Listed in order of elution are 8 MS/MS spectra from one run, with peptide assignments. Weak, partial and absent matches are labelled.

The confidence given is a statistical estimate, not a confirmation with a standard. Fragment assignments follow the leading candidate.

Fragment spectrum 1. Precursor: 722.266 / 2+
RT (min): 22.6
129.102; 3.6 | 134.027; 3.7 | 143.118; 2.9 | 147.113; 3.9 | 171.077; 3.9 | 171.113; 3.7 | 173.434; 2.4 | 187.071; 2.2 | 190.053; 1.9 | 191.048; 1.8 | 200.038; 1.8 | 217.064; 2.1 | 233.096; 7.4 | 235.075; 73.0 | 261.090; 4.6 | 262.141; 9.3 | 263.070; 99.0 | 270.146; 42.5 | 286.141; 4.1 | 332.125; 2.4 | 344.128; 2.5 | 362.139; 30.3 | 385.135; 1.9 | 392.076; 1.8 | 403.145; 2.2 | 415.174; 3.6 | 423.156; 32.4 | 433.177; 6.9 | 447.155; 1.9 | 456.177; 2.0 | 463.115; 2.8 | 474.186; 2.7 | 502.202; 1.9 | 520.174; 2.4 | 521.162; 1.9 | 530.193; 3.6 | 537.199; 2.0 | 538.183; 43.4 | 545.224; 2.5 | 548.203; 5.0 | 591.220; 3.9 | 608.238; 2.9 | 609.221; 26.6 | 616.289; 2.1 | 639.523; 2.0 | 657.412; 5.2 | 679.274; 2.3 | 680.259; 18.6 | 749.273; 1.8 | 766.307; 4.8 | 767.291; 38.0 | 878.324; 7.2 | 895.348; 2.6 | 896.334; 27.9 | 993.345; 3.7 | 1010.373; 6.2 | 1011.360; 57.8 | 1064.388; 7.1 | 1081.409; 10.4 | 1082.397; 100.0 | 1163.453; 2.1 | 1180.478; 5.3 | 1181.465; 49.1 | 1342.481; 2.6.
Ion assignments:
147.11  y_1 +K
262.14  y_2 +D
423.16  y_3 +C[+58.0055]
538.18  y_4 +N[+0.9840]
609.22  y_5 +A
680.26  y_6 +A
767.29  y_7 +S
896.33  y_8 +E
1011.36  y_9 +D
1082.40  y_10 +A
1181.47  y_11 +V
1342.48  y_12 +C[+58.0055]
263.07  b_2 +TC[+58.0055]
362.14  b_3 +V
433.18  b_4 +A
548.20  b_5 +D
129.10  y_1-H2O
520.17  y_4-H2O
521.16  y_4-NH3
749.27  y_7-H2O
878.32  y_8-H2O
993.35  y_9-H2O
1064.39  y_10-H2O
1163.45  y_11-H2O
344.13  b_3-H2O
530.19  b_5-H2O
235.08  a_2
143.12  internal VA-CO
171.11  internal VA
187.07  internal AD
233.10  internal C[+58.0055]V-CO
261.09  internal C[+58.0055]V
286.14  internal VAD
332.13  internal C[+58.0055]VA
392.08  internal N[+0.9840]C[+58.0055]D
403.15  internal ADES
447.16  internal C[+58.0055]VAD
463.12  internal AN[+0.9840]C[+58.0055]D
Candidates:
1. TC[+58.0055]VADESAAN[+0.9840]C[+58.0055]DK (prob. 90%)
Species: Mus musculus

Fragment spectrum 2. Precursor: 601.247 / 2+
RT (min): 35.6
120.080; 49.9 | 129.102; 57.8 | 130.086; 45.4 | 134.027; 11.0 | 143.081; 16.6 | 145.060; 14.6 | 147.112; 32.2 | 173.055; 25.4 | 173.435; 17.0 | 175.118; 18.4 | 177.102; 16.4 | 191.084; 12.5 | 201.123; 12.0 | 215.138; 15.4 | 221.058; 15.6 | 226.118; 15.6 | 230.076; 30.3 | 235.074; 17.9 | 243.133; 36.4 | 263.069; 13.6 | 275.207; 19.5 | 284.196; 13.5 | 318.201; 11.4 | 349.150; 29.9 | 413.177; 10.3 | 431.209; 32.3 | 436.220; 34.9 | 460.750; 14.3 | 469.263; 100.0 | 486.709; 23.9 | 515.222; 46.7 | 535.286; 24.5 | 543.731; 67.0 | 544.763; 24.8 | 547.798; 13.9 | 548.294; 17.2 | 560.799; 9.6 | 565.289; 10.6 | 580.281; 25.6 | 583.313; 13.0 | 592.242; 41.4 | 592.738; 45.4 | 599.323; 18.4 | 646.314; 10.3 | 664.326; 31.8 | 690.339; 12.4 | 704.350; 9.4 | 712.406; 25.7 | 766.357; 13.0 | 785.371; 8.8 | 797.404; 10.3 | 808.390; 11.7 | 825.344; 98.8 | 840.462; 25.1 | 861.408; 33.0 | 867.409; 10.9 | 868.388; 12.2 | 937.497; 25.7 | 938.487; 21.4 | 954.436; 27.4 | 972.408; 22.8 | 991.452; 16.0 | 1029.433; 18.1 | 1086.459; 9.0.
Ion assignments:
147.11  y_1 +K
275.21  y_2 +K
436.22  y_3 +C[+58.0055]
535.29  y_4 +V
664.33  y_5 +E
825.34  y_6 +C[+58.0055]
413.18  y_6²⁺
972.41  y_7 +F
486.71  y_7²⁺
1029.43  y_8 +G
515.22  y_8²⁺
1086.46  y_9 +G
543.73  y_9²⁺
173.06  b_2 +N[+0.9840]G
230.08  b_3 +G
129.10  y_1-H2O
130.09  y_1-NH3
646.31  y_5-H2O
145.06  a_2
592.24  precursor-H2O²⁺
120.08  Imm-F
592.74  precursor-H2O²⁺ iso1
Candidates:
1. N[+0.9840]GGFC[+58.0055]EVC[+58.0055]KK (prob. 90%)
Species: Mus musculus

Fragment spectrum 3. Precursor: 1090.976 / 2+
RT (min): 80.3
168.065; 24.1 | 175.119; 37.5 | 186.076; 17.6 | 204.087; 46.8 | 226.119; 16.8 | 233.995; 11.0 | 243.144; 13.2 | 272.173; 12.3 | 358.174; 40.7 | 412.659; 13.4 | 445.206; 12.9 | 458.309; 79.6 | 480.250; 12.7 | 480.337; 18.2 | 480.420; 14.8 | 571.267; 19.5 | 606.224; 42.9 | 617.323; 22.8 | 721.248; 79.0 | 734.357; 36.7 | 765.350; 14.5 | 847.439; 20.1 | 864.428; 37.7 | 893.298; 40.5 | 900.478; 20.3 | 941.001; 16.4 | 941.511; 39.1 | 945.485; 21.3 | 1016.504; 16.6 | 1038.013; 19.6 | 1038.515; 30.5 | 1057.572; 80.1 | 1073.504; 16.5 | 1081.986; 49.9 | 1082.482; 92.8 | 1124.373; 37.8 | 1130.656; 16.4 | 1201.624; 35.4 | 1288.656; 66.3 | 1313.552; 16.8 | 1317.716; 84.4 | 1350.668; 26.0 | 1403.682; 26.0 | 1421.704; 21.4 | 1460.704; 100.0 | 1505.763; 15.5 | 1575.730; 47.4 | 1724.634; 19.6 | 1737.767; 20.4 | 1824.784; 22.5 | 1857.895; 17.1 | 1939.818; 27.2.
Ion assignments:
175.12  y_1 +R
458.31  y_4 +GIL
734.36  y_6 +C[+58.0055]D
847.44  y_7 +L
1057.57  y_9 +PL
1201.62  y_11 +GS
1288.66  y_12 +S
1403.68  y_13 +D
1460.70  y_14 +G
1575.73  y_15 +N[+0.9840]
243.14  b_3 +GGK
358.17  b_4 +D
445.21  b_5 +S
606.22  b_6 +C[+58.0055]
721.25  b_7 +N[+0.9840]
893.30  b_9 +GD
1124.37  b_12 +SGS
226.12  b_3-NH3
1081.99  precursor-H2O²⁺
1082.48  precursor-H2O²⁺ iso1
Candidates:
1. GGKDSC[+58.0055]N[+0.9840]GDSGSPLLC[+58.0055]DGILR (prob. 40%)
2. none of these (prob. 60%)

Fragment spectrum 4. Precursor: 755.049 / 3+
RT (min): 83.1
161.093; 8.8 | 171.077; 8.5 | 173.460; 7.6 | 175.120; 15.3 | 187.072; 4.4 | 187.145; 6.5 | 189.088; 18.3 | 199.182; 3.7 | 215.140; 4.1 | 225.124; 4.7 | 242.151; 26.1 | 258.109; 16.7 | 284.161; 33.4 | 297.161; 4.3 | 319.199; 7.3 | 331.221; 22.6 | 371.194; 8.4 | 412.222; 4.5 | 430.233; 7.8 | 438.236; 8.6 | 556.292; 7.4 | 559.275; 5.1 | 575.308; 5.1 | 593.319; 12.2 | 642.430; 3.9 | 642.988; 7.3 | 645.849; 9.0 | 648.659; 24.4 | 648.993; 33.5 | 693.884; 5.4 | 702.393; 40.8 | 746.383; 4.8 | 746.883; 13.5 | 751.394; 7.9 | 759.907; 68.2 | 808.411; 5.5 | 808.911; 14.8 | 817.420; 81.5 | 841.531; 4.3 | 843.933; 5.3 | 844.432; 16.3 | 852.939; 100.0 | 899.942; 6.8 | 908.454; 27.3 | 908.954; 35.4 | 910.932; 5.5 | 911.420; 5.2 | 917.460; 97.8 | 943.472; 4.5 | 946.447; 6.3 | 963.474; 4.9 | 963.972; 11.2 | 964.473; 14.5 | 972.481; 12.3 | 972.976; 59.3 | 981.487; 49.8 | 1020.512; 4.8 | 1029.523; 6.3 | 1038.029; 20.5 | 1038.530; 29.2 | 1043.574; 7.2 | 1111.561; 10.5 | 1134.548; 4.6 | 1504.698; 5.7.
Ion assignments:
175.12  y_1 +R
331.22  y_2 +R
593.32  y_4 +FD
297.16  y_4²⁺
645.85  y_10²⁺
702.39  y_11²⁺ +I
759.91  y_12²⁺ +D
817.42  y_13²⁺ +N[Deamidated]
852.94  y_14²⁺ +A
917.46  y_15²⁺ +E
981.49  y_16²⁺ +Q
1038.03  y_17²⁺ +L
189.09  b_2 +ST
430.23  b_4 +LQ
559.28  b_5 +E
575.31  y_4-H2O
693.88  y_11-NH3²⁺
751.39  y_12-NH3²⁺
808.41  y_13-H2O²⁺
808.91  y_13-NH3²⁺
843.93  y_14-H2O²⁺
844.43  y_14-NH3²⁺
908.45  y_15-H2O²⁺
908.95  y_15-NH3²⁺
972.48  y_16-H2O²⁺
972.98  y_16-NH3²⁺
1029.52  y_17-NH3²⁺
171.08  b_2-H2O
284.16  b_3-H2O
412.22  b_4-H2O
161.09  a_2
187.07  internal AN[Deamidated]
187.15  internal TL-CO
215.14  internal TL
242.15  internal LQ
258.11  internal QE
371.19  internal LQE
1038.53  y_17²⁺ iso1
Candidates:
1. STLQEAN[Deamidated]DILNNLKDFDRR (prob. 99%)
Backbone bonds with an ion: 11 of 18
Species: Mus musculus

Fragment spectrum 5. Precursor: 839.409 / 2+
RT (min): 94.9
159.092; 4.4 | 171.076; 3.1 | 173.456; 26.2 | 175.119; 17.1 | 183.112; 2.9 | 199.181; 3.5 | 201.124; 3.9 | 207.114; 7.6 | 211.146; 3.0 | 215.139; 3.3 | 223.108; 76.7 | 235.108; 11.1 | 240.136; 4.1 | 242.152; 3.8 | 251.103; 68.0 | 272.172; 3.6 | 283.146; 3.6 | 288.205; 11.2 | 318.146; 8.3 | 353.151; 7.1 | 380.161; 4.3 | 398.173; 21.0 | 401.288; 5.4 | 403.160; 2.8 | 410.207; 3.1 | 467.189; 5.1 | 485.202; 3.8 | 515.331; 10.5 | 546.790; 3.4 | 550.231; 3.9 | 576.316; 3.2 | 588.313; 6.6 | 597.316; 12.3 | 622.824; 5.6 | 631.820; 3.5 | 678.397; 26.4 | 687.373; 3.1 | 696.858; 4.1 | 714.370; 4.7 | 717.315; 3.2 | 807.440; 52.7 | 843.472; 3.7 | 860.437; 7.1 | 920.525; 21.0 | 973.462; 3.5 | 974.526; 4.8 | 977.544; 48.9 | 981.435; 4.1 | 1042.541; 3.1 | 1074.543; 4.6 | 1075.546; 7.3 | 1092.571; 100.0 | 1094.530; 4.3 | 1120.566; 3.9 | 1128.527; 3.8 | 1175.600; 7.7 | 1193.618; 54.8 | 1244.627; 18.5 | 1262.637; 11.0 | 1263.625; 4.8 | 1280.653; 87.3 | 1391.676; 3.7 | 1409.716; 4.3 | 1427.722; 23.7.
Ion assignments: no ion series assigned
Candidates: unassigned

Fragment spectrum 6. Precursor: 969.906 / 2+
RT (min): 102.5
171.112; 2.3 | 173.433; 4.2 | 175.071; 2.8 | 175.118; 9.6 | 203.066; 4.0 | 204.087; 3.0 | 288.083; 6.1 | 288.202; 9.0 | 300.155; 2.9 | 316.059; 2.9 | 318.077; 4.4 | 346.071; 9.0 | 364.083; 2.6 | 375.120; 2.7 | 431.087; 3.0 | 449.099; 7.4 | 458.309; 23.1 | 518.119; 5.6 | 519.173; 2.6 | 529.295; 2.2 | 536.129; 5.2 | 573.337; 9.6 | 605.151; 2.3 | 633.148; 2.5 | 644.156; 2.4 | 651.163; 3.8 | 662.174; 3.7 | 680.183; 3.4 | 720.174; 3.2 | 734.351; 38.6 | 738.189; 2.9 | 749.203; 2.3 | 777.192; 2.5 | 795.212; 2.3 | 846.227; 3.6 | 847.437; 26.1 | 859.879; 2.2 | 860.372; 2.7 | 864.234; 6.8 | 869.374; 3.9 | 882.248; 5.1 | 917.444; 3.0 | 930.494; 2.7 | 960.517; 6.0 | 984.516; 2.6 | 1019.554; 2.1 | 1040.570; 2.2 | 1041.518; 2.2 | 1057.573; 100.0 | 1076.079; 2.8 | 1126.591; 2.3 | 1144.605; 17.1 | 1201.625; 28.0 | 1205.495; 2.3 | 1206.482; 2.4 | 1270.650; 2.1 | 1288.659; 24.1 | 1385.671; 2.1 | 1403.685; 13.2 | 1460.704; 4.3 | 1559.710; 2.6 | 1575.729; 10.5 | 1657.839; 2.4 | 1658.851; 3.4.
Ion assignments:
175.12  y_1 +R
288.20  y_2 +L
458.31  y_4 +GI
573.34  y_5 +D
734.35  y_6 +C[+58.0055]
847.44  y_7 +L
960.52  y_8 +L
1057.57  y_9 +P
529.30  y_9²⁺
1144.61  y_10 +S
1201.63  y_11 +G
1288.66  y_12 +S
1403.69  y_13 +D
1460.70  y_14 +G
1575.73  y_15 +N[+0.9840]
203.07  b_2 +DS
364.08  b_3 +C[+58.0055]
536.13  b_5 +N[+0.9840]G
651.16  b_6 +D
738.19  b_7 +S
795.21  b_8 +G
882.25  b_9 +S
1126.59  y_10-H2O
1270.65  y_12-H2O
1385.67  y_13-H2O
859.88  y_16-H2O²⁺
860.37  y_16-NH3²⁺
346.07  b_3-H2O
518.12  b_5-H2O
633.15  b_6-H2O
720.17  b_7-H2O
777.19  b_8-H2O
864.23  b_9-H2O
175.07  a_2
171.11  internal GI
288.08  internal N[+0.9840]GD
375.12  internal N[+0.9840]GDS
449.10  internal C[+58.0055]N[+0.9840]GD
Candidates:
1. DSC[+58.0055]N[+0.9840]GDSGSPLLC[+58.0055]DGILR (prob. 90%)
Species: Mus musculus

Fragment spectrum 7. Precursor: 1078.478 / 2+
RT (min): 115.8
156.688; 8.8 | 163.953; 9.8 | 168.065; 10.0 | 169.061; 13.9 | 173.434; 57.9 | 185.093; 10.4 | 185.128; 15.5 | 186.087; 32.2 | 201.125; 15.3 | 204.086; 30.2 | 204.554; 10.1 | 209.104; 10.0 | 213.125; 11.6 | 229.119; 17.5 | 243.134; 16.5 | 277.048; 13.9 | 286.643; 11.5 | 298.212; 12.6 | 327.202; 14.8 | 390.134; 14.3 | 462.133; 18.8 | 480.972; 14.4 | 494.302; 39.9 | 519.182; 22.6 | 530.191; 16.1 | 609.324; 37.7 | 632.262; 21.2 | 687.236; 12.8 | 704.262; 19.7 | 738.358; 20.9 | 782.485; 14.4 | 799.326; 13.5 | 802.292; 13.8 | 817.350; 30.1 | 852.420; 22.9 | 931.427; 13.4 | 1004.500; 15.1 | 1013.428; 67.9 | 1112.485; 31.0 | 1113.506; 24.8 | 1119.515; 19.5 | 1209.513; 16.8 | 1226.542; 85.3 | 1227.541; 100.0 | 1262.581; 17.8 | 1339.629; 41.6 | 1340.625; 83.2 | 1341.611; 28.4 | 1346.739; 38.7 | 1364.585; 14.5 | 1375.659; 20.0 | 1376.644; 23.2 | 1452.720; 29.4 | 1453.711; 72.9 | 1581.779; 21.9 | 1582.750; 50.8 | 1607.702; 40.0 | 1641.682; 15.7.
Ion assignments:
494.30  y_4
609.32  y_5 +N[+0.9840]
738.36  y_6 +E
852.42  y_7 +N
1013.43  y_8 +C[+58.0055]
1112.49  y_9 +V
1226.54  y_10 +N
1339.63  y_11 +I
1452.72  y_12 +L
1581.78  y_13 +E
186.09  b_2 +GQ
462.13  b_4 +C[+58.0055]D
704.26  b_6 +LE
817.35  b_7 +L
1209.51  y_10-NH3
169.06  b_2-NH3
687.24  b_6-NH3
799.33  b_7-H2O
327.20  internal INV
390.13  internal C[+58.0055]DL
519.18  internal C[+58.0055]DLE
1113.51  y_9 iso1
1227.54  y_10 iso1
Candidates:
1. GQC[+58.0055]DLELINVC[+58.0055]NEN[+0.9840]SLFK (prob. 90%)

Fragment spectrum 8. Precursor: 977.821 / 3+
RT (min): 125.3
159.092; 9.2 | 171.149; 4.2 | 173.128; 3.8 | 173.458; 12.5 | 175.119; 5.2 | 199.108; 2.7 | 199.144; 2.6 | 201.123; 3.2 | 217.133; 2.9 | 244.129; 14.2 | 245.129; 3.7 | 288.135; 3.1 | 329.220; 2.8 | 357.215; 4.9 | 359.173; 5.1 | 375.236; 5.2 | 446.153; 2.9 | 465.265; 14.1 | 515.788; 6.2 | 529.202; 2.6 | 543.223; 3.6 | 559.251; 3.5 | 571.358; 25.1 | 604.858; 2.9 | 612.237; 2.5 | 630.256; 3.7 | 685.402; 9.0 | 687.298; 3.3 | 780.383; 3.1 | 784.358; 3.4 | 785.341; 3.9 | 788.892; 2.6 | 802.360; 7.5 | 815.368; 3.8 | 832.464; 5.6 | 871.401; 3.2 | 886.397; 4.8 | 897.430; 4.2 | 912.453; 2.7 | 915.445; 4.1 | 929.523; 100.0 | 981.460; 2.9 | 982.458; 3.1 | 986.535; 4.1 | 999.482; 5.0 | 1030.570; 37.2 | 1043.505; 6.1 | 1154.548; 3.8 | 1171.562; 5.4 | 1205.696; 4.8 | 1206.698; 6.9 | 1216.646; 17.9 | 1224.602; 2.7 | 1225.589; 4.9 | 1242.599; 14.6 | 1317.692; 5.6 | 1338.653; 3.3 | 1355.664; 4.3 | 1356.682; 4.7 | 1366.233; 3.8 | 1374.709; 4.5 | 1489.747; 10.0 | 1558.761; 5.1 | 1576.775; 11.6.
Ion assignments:
175.12  y_1 +R
375.24  y_3 +TV
571.36  y_5 +PV
685.40  y_6 +N
832.46  y_7 +F
929.52  y_8 +P
465.27  y_8²⁺
1030.57  y_9 +T
515.79  y_9²⁺
1216.65  y_10 +W
1317.69  y_11 +T
1374.71  y_12 +G
1489.75  y_13 +N[Deamidated]
1576.78  y_14 +S
788.89  y_14²⁺
244.13  b_3 +SGV
357.22  b_4 +I
802.36  b_8
915.45  b_9 +L
1043.51  b_10 +Q
1171.56  b_11 +Q
1242.60  b_12 +A
1558.76  y_14-H2O
780.38  y_14-NH3²⁺
784.36  b_8-H2O
785.34  b_8-NH3
897.43  b_9-H2O
1224.60  b_12-H2O
1338.65  b_13-NH3
329.22  a_4
173.13  internal IS-CO
199.11  internal TP
201.12  internal IS
217.13  internal PF-CO
245.13  internal PF
288.14  internal TW
359.17  internal PFN
446.15  internal SDNE
159.09  Imm-W
Candidates:
1. SGVISDNELQQALSN[Deamidated]GTWTPFNPVTVR (prob. 40%)
2. none of these (prob. 60%)

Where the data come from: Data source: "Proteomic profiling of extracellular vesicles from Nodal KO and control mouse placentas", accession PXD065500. The sample derives from Mus musculus. Sample details: material: placental extracellular vesicles; time: embryonic day 10.5; extract: size exclusion chromatography EVs, gel band. Proteolytic enzyme: trypsin. Mass spectrometer: Orbitrap Fusion.